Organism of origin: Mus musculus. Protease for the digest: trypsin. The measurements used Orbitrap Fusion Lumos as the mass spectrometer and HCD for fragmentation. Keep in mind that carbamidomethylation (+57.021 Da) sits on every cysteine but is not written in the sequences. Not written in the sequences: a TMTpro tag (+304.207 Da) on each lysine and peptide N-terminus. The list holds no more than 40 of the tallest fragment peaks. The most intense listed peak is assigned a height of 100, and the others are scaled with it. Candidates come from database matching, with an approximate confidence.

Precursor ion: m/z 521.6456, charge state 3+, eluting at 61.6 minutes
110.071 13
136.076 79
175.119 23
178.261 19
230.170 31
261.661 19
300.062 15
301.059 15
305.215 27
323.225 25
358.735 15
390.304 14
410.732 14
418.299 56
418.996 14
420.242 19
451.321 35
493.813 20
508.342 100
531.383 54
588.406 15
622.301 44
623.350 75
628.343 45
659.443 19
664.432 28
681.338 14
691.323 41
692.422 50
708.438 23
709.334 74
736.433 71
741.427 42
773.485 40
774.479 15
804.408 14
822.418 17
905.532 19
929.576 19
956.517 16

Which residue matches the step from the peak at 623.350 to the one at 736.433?
Gap of 113.083 observed, consistent with residue mass 113.084 for leucine or isoleucine (L/I).

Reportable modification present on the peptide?
No, there is none to report.

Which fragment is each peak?
136.08 is imm Y, 305.22 is intact tag, 451.32 is y1, 508.34 is y2, 623.35 is b4, 664.43 is y4, 708.44 is a5, 736.43 is b5, 956.52 is b7

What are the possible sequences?
GFGGIYGVGK
Posterior probability: 99%

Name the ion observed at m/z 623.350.
Assignment for m/z 623.350: b4, i.e. the first 4 residues (GFGG), charge 1+.

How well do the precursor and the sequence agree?
The calculated m/z is 521.6444, so the error is +2.3 ppm.

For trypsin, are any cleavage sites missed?
No site was missed.

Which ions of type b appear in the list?
b4, b5 and b7.